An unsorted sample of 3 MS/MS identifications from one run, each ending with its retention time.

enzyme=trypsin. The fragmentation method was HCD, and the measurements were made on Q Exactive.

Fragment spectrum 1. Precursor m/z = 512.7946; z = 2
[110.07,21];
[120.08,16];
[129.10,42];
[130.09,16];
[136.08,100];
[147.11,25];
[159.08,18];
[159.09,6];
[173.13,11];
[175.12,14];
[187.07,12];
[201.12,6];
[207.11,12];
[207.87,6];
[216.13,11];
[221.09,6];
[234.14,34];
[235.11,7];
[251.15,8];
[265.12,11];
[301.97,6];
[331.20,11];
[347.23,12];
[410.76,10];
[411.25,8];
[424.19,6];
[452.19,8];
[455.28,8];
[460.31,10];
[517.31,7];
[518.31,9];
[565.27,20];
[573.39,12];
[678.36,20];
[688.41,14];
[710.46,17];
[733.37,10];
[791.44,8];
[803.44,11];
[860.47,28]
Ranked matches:
- N[Deamidated]AQHLLLSK [99%]
Peak assignments:
[110.07,21] imm(H);
[120.08,16] unknown;
[129.10,42] y1-H2O+;
[130.09,16] y1-NH3+;
[136.08,100] unknown;
[147.11,25] y1+;
[159.08,18] a2+;
[159.09,6] unknown;
[173.13,11] internal LS-CO;
[175.12,14] unknown;
[187.07,12] b2+;
[201.12,6] internal LS;
[207.11,12] unknown;
[207.87,6] unknown;
[216.13,11] y2-H2O+;
[221.09,6] unknown;
[234.14,34] y2+;
[235.11,7] unknown;
[251.15,8] internal HL;
[265.12,11] unknown;
[301.97,6] unknown;
[331.20,11] unknown;
[347.23,12] y3+;
[410.76,10] y7-H2O++;
[411.25,8] y7-NH3++;
[424.19,6] a4+;
[452.19,8] b4+;
[455.28,8] y8++;
[460.31,10] y4+;
[517.31,7] unknown;
[518.31,9] unknown;
[565.27,20] b5+;
[573.39,12] y5+;
[678.36,20] b6+;
[688.41,14] unknown;
[710.46,17] y6+;
[733.37,10] unknown;
[791.44,8] b7+;
[803.44,11] unknown;
[860.47,28] b8-H2O+
Retention time: 26.5 min

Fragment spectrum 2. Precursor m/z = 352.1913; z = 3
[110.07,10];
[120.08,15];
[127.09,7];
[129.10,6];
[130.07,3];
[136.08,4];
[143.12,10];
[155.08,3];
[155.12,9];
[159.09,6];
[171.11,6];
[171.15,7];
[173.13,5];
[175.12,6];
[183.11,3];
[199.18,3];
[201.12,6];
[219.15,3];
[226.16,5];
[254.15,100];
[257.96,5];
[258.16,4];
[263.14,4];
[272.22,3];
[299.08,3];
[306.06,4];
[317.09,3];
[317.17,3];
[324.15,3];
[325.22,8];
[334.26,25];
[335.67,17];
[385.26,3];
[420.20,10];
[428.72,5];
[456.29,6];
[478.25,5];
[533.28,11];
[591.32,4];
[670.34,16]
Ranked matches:
- VVWHNRPF [99%]
Peak assignments:
[110.07,10] imm(H);
[120.08,15] imm(F);
[127.09,7] unknown;
[129.10,6] unknown;
[130.07,3] unknown;
[136.08,4] unknown;
[143.12,10] unknown;
[155.08,3] unknown;
[155.12,9] unknown;
[159.09,6] imm(W);
[171.11,6] unknown;
[171.15,7] a2+;
[173.13,5] unknown;
[175.12,6] unknown;
[183.11,3] unknown;
[199.18,3] unknown;
[201.12,6] unknown;
[219.15,3] unknown;
[226.16,5] unknown;
[254.15,100] unknown;
[257.96,5] unknown;
[258.16,4] unknown;
[263.14,4] y2+;
[272.22,3] unknown;
[299.08,3] unknown;
[306.06,4] unknown;
[317.09,3] unknown;
[317.17,3] unknown;
[324.15,3] unknown;
[325.22,8] unknown;
[334.26,25] unknown;
[335.67,17] y5++;
[385.26,3] unknown;
[420.20,10] y6-NH3++;
[428.72,5] y6++;
[456.29,6] unknown;
[478.25,5] y7++;
[533.28,11] y4+;
[591.32,4] unknown;
[670.34,16] y5+
Retention time: 24.3 min

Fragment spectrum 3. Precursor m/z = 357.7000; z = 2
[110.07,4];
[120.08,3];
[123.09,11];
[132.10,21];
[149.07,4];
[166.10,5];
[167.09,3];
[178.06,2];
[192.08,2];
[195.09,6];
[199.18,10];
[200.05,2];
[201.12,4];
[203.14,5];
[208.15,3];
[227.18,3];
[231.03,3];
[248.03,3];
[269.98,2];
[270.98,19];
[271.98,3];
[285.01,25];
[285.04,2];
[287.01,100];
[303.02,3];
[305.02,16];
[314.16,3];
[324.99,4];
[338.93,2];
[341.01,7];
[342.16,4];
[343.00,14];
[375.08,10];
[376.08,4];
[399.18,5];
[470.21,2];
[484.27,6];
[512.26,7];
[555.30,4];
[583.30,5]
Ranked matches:
- GHFGLAL [98%]
Peak assignments:
[110.07,4] imm(H);
[120.08,3] imm(F);
[123.09,11] unknown;
[132.10,21] y1+;
[149.07,4] unknown;
[166.10,5] unknown;
[167.09,3] a2+;
[178.06,2] unknown;
[192.08,2] unknown;
[195.09,6] b2+;
[199.18,10] unknown;
[200.05,2] unknown;
[201.12,4] unknown;
[203.14,5] y2+;
[208.15,3] unknown;
[227.18,3] unknown;
[231.03,3] unknown;
[248.03,3] unknown;
[269.98,2] unknown;
[270.98,19] unknown;
[271.98,3] unknown;
[285.01,25] unknown;
[285.04,2] unknown;
[287.01,100] unknown;
[303.02,3] unknown;
[305.02,16] unknown;
[314.16,3] a3+;
[324.99,4] unknown;
[338.93,2] unknown;
[341.01,7] unknown;
[342.16,4] b3+;
[343.00,14] unknown;
[375.08,10] unknown;
[376.08,4] unknown;
[399.18,5] b4+;
[470.21,2] unknown;
[484.27,6] a5+;
[512.26,7] b5+;
[555.30,4] a6+;
[583.30,5] b6+
Retention time: 40.4 min